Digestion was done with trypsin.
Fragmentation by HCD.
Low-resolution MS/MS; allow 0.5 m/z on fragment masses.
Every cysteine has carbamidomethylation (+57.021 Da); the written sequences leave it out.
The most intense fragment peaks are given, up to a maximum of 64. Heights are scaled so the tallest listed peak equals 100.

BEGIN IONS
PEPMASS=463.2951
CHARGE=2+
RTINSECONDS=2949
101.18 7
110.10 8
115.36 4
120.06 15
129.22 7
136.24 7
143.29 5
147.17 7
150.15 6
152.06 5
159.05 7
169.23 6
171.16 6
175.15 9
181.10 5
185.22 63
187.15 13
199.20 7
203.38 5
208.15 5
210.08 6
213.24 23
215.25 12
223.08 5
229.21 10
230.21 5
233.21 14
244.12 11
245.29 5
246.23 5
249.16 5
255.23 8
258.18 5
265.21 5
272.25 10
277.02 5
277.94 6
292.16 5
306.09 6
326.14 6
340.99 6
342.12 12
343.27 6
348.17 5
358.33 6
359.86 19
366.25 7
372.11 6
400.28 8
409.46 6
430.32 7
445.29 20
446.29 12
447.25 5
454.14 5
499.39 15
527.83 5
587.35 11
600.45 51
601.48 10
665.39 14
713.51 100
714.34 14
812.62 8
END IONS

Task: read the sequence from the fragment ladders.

Given a precursor m/z of 463.2951 and a charge of 2+, the neutral mass equals 924.576 Da.

y series (read from the C-terminus; start 19.018, water plus a proton):
y1 175.15: +156.13 = R
y2 272.25: +97.10 = P
y3 400.28: +128.03 = K/Q
y4 499.39: +99.11 = V
y5 600.45: +101.06 = T
y6 713.51: +113.06 = L/I
y7 812.62: +99.11 = V
End of the y ladder to MH+: 112.96 = L/I

LVLTVQPR matches; calculated mass 924.576 Da. Telling L from I or K from Q takes more than these masses.

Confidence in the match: 99%
Peak identities: y1 at 175.15, a2 at 185.22, b2 at 213.24, y2-NH3 at 255.23, y2 at 272.25, y3 at 400.28, y4 at 499.39, y5 at 600.45, y5 13C at 601.48, y6 at 713.51, y6 13C at 714.34, y7 at 812.62